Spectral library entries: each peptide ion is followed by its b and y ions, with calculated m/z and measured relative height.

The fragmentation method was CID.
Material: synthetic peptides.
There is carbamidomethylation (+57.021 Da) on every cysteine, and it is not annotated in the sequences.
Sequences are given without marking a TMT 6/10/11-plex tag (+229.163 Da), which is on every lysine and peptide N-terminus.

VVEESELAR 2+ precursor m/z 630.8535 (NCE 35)
"902.467","1.000" b6
"932.468","0.990" y8
"575.315","0.640" y5
"686.392","0.560" b4
"557.350","0.430" b3
"704.357","0.400" y6
"329.239","0.380" b1
"359.240","0.370" y3
"833.400","0.340" y7
"1015.551","0.340" b7
"1086.588","0.330" b8
"428.307","0.210" b2
"773.424","0.200" b5
"246.156","0.020" y2
"488.283","0.020" y4

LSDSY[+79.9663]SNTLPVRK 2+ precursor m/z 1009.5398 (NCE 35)
"728.498","1.000" y4
"545.313","0.870" b3
"1473.766","0.620" y10
"962.407","0.500" b6
"942.630","0.450" y6
"376.276","0.420" y1
"841.582","0.260" y5
"1642.804","0.190" b12
"737.387","0.180" y10²⁺
"1290.582","0.180" b9
"838.416","0.170" y12²⁺
"1143.705","0.140" y8
"343.254","0.120" b1
"1076.450","0.120" b7
"821.906","0.100" b12²⁺
"1056.673","0.100" y7
"1675.825","0.090" y12
"430.286","0.080" b2
"532.377","0.080" y2
"794.900","0.070" y11²⁺
"632.345","0.060" b4
"875.375","0.060" b5
"1177.498","0.060" b8
"1588.793","0.050" y11
"1386.734","0.040" y9
"1486.703","0.040" b11
"572.356","0.030" y8²⁺
"631.445","0.030" y3
"693.871","0.030" y9²⁺
"1387.634","0.020" b10

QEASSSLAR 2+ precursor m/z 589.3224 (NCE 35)
"1003.526","1.000" b8
"487.271","0.971" b2
"691.373","0.886" y7
"820.416","0.857" y8
"558.308","0.600" b3
"358.229","0.543" b1
"932.489","0.457" b7
"819.405","0.286" b6
"645.341","0.257" b4
"175.119","0.229" y1
"533.304","0.200" y5
"620.336","0.200" y6
"359.240","0.171" y3
"732.373","0.171" b5
"246.156","0.086" y2
"446.272","0.086" y4
"410.712","0.057" y8²⁺
"346.190","0.029" y7²⁺

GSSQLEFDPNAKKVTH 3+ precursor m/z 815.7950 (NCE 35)
"676.924","1.000" y8²⁺
"1093.536","0.460" b8
"1145.654","0.070" b15²⁺
"1095.130","0.050" b14²⁺
"831.441","0.030" b6
"571.377","0.020" y6²⁺
"702.398","0.020" b5
"589.314","0.010" b4
"734.438","0.010" y9²⁺
"866.967","0.010" b12²⁺
"978.509","0.010" b7
"1045.596","0.010" b13²⁺

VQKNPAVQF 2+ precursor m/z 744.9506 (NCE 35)
"662.411","1.000" b8²⁺
"598.382","0.910" b7²⁺
"548.848","0.680" b6²⁺
"464.803","0.180" b4²⁺
"928.598","0.170" b4
"1195.756","0.110" b7
"513.329","0.090" b5²⁺
"561.303","0.050" y5
"814.555","0.050" b3
"1096.688","0.050" b6
"1160.662","0.050" y8
"329.239","0.040" b1
"457.297","0.030" b2
"1032.604","0.030" y7
"294.145","0.010" y2

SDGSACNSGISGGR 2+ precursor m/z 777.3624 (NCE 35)
"1122.496","1.000" y12
"432.229","0.750" b2
"1065.474","0.210" y11
"1178.531","0.160" b10
"921.393","0.140" b7
"647.320","0.130" b5
"907.405","0.110" y9
"576.283","0.100" b4
"747.374","0.100" y8
"807.350","0.100" b6
"633.331","0.090" y7
"978.442","0.090" y10
"1237.523","0.090" y13
"317.202","0.080" b1
"489.251","0.080" b3
"546.299","0.080" y6
"1379.606","0.070" b13
"376.194","0.060" y4
"1008.425","0.060" b8
"1265.563","0.060" b11
"289.162","0.050" y3
"619.265","0.050" y13²⁺
"1322.584","0.010" b12

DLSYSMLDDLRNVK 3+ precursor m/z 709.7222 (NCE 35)
"429.790","1.000" y5²⁺
"1269.587","0.240" b9
"487.303","0.210" y6²⁺
"891.985","0.130" y13²⁺
"376.276","0.120" y1
"589.387","0.120" y3
"1154.560","0.110" b8
"835.443","0.060" y12²⁺
"345.197","0.050" b1
"475.344","0.050" y2
"545.313","0.050" b3
"795.409","0.050" b5
"926.449","0.050" b6
"876.445","0.040" b13²⁺
"458.281","0.030" b2
"666.879","0.030" y9²⁺
"769.890","0.030" b11²⁺
"791.927","0.030" y11²⁺
"745.488","0.020" y4
"826.911","0.020" b12²⁺
"858.572","0.020" y5
"1039.533","0.020" b7
"373.248","0.010" y4²⁺
"601.359","0.010" y8²⁺
"973.599","0.010" y6